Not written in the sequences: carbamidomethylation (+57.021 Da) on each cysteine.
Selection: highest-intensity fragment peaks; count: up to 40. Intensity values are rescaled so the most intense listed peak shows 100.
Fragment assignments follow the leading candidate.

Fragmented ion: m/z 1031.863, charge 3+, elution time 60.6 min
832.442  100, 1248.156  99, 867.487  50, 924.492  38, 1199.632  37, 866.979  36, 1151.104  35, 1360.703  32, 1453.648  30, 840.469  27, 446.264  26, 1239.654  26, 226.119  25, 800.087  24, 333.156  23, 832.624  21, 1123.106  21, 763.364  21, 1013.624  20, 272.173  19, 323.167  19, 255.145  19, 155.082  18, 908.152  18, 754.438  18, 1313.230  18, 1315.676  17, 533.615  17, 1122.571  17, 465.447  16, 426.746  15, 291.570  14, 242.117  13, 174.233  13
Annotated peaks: 272.173 = y2 +PR | 840.469 = y8 | 866.979 = y17²⁺ | 924.492 = y18²⁺ +D | 1151.104 = y23²⁺ | 1199.632 = y24²⁺ +P | 1248.156 = y25²⁺ +P | 1360.703 = y28²⁺ +PGA | 255.145 = y2-NH3 | 1239.654 = y25-NH3²⁺ | 155.082 = internal-PG | 226.119 = internal-PGA | 867.487 = y17²⁺+i
Possible identities:
1. SAQSPGAPPGPGLEDEVATPAAPRPGFPAVPR 0.90
Modifications: none | Share of listed intensity explained: 49% | Backbone bonds with an ion: 8 of 31 | Protein's organism: Homo sapiens | Precursor neutral mass: 3092.567 Da | Order taken from the database: S1-S4, P5-A7, G10-E14, E16-R24, P25-V30, P31-R32

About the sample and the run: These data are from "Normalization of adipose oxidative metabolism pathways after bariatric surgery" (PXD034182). In terms of species, the sample is from Homo sapiens. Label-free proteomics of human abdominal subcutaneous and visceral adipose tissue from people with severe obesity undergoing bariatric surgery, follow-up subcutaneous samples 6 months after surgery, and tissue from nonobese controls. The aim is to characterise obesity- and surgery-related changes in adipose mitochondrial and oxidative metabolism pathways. Conditions of this sample: material: subcutaneous abdominal adipose tissue; clinical group: morbid obesity; time: baseline (at surgery). Peptides were generated by digestion with trypsin. Fragment spectra were generated by HCD and measured on Q Exactive HF.